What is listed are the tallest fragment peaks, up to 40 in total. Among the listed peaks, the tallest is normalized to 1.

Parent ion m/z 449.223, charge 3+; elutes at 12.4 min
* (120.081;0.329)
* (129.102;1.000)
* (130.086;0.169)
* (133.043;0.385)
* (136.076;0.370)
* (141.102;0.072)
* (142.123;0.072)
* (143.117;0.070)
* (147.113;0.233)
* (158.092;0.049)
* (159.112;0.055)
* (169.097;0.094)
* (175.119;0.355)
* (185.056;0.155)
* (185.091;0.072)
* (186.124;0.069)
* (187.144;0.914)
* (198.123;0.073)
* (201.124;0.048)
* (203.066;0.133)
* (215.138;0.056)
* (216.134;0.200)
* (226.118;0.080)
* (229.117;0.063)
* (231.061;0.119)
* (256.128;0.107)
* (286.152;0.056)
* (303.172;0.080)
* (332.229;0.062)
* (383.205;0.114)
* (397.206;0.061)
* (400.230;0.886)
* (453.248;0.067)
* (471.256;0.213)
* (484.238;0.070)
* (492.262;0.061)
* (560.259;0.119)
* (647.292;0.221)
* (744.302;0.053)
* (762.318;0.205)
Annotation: y1 +R (175.119), y3 +PQ (400.230), y4 +C[Carbamidomethyl] (560.259), y5 +S (647.292), y6 +D (762.318), b2 +SK (216.134), b5 +SPA (471.256), y1-NH3 (158.092), y2-NH3 (286.152), y3-NH3 (383.205), y6-H2O (744.302), b2-H2O (198.123), b5-H2O (453.248), internal SPA (256.128), internal PALD (397.206), internal PALDS (484.238), imm C(cam) (133.043)
Top candidate: SKSPALDSC[Carbamidomethyl]PQR (99%)
Chemical formula: C54H92N18O20S | Monoisotopic mass: 1344.6456 Da | Intensity explained: 42% | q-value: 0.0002

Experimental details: Proteins were cut into peptides with trypsin. Fragmentation by HCD; spectra measured on Q Exactive HF.